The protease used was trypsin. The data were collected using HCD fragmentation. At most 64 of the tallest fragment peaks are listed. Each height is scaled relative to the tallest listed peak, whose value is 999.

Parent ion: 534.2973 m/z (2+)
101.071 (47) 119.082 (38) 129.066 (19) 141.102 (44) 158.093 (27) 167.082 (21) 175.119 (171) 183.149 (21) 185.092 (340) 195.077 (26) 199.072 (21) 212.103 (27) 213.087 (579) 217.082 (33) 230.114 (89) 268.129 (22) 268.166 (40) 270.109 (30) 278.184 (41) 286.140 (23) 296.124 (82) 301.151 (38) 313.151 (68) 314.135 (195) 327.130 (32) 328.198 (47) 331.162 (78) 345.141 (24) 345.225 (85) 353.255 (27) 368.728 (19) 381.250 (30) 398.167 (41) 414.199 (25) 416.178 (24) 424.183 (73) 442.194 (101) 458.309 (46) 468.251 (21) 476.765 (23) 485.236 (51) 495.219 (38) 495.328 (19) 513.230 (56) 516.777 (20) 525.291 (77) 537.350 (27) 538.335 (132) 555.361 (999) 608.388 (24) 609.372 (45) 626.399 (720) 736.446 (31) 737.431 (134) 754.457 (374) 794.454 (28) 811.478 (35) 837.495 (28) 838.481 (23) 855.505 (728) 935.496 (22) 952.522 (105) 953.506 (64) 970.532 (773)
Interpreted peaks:
| m/z | ion |
|---|---|
| 101.071 | immonium Q |
| 158.093 | y1-NH3 |
| 175.119 | y1 |
| 185.092 | a2 |
| 195.077 | b2-H2O |
| 199.072 | internal DT-H2O |
| 212.103 | internal TQ-H2O |
| 213.087 | b2 |
| 217.082 | internal DT |
| 230.114 | internal TQ |
| 268.166 | internal PLG |
| 278.184 | y5²⁺ |
| 286.140 | a3 |
| 296.124 | b3-H2O |
| 301.151 | internal TQA |
| 314.135 | b3 |
| 327.130 | internal DTQ-H2O |
| 328.198 | y3-NH3 |
| 345.141 | internal DTQ |
| 345.225 | y3 |
| 381.250 | internal PLGI |
| 414.199 | a4 |
| 416.178 | internal DTQA |
| 424.183 | b4-H2O |
| 442.194 | b4 |
| 458.309 | y4 |
| 476.765 | y9-H2O²⁺ |
| 485.236 | a5 |
| 495.219 | b5-H2O |
| 513.230 | b5 |
| 525.291 | prec-H2O²⁺ |
| 538.335 | y5-NH3 |
| 555.361 | y5 |
| 609.372 | y6-NH3 |
| 626.399 | y6 |
| 737.431 | y7-NH3 |
| 754.457 | y7 |
| 837.495 | y8-H2O |
| 838.481 | y8-NH3 |
| 855.505 | y8 |
| 952.522 | y9-H2O |
| 953.506 | y9-NH3 |
| 970.532 | y9 |
ID: PDTQAPLGIR (prob. 99%)
Mods: none; Intensity explained: 91%; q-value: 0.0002; Measured neutral mass: 1066.580 Da; Order taken from the database: G8-I9